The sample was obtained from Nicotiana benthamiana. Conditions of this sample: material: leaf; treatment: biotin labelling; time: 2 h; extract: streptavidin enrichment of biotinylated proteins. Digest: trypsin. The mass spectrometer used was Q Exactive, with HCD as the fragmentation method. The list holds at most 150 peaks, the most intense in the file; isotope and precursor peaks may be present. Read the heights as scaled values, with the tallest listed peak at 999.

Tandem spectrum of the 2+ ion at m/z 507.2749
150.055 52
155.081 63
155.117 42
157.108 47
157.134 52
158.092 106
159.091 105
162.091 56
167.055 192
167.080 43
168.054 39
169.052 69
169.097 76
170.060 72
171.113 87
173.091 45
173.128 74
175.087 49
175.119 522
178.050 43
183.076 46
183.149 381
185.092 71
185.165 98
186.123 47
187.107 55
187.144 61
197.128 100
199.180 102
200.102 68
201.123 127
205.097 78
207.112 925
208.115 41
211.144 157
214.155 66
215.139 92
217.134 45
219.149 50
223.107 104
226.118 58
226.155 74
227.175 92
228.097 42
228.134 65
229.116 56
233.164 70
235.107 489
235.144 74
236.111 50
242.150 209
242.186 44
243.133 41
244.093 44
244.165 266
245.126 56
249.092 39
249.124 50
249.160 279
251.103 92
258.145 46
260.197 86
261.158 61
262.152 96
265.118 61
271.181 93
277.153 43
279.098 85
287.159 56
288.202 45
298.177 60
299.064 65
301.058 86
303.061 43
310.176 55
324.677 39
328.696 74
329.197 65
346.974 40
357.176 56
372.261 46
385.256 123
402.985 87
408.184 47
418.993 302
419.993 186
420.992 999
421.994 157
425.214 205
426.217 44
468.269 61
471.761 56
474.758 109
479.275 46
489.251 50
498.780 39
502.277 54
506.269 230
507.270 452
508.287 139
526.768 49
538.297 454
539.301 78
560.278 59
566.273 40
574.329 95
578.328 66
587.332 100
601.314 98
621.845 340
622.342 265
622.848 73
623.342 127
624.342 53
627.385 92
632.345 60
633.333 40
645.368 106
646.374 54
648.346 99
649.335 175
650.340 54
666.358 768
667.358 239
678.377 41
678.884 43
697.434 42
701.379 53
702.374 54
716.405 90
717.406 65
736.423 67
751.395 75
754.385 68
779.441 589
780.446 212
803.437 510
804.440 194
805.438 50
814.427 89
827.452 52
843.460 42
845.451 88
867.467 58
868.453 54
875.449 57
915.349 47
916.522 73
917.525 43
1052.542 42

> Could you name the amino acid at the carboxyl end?
R, arginine.

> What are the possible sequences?
- SFIQIYSR (confident, 99%)

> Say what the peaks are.
157.108 (y_1-H2O+), 158.092 (y_1-NH3+), 175.119 (y_1+), 207.112 (a_2+), 208.115 (a_2+ iso1), 235.107 (b_2+), 236.111 (b_2+ iso1), 245.126 (y_2-NH3+), 262.152 (y_2+), 324.677 (y_5-H2O++), 408.184 (y_3-NH3+), 425.214 (y_3+), 426.217 (y_3+ iso1), 538.297 (y_4+), 539.301 (y_4+ iso1), 648.346 (y_5-H2O+), 649.335 (y_5-NH3+), 650.340 (y_5-NH3+ iso1), 666.358 (y_5+), 667.358 (y_5+ iso1), 779.441 (y_6+), 780.446 (y_6+ iso1)